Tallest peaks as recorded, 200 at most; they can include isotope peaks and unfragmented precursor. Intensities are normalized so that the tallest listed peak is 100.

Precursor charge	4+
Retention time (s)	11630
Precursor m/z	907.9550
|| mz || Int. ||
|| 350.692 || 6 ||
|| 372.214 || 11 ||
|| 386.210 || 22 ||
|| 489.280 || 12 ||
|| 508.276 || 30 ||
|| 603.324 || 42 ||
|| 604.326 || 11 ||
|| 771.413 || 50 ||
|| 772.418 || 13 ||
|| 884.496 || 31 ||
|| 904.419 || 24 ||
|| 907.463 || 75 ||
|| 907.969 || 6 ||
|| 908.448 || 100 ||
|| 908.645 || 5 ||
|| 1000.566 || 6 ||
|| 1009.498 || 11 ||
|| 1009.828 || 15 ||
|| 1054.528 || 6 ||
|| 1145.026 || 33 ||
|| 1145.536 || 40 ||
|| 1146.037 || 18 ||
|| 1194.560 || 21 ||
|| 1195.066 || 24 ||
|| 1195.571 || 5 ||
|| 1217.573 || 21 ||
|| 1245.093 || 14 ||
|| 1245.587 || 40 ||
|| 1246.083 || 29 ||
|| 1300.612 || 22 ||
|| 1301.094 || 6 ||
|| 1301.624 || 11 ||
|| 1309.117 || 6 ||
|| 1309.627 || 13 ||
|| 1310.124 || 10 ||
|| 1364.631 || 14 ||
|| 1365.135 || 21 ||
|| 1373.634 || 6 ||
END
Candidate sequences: {"NFKVNPAIQQTVTFEHADGWKYGDNFIFVDK": "90%"}
Modifications: none
Formula: C169H242N42O48
Precursor mass error: +3.4 ppm
Matched intensity: 70%
Cleavages seen: 12 of 30
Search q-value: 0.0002
From protein: Nucleoside-specific outer membrane channel protein Tsx (PP_4293, Q88F07)
Protein's organism: Pseudomonas putida
Neutral mass: 3627.791 Da
Order taken from the database: N1-V4, T13-K21, G23-I27, F28-K31
Annotated peaks: 350.692 b6++; 386.210 b7++; 489.280 b4; 508.276 y4; 603.324 b5; 604.326 b5 13C; 771.413 b7; 772.418 b7 13C; 884.496 b8; 1009.498 y26+++; 1009.828 y26+++ 13C; 1054.528 y9; 1145.026 y19++; 1145.536 y19++ 13C; 1146.037 y19++ 13C2; 1194.560 y20++; 1195.066 y20++ 13C; 1195.571 y20++ 13C2; 1217.573 y10; 1245.093 y21++; 1245.587 y21++ 13C; 1246.083 y21++ 13C2; 1300.612 y22-NH3++; 1309.117 y22++; 1309.627 y22++ 13C; 1310.124 y22++ 13C2; 1364.631 y23-NH3++; 1365.135 y23-NH3++ 13C

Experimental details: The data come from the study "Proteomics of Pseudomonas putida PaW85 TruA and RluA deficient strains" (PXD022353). Taxon: Pseudomonas putida KT2440. Sample details: strain: PaW85 (KT2440 isogenic); material: whole cells; genotype: truA deletion; medium: M9 glucose + casamino acids; time: mid-log phase. Enzyme used for proteolysis: trypsin. Measured on LTQ Orbitrap XL.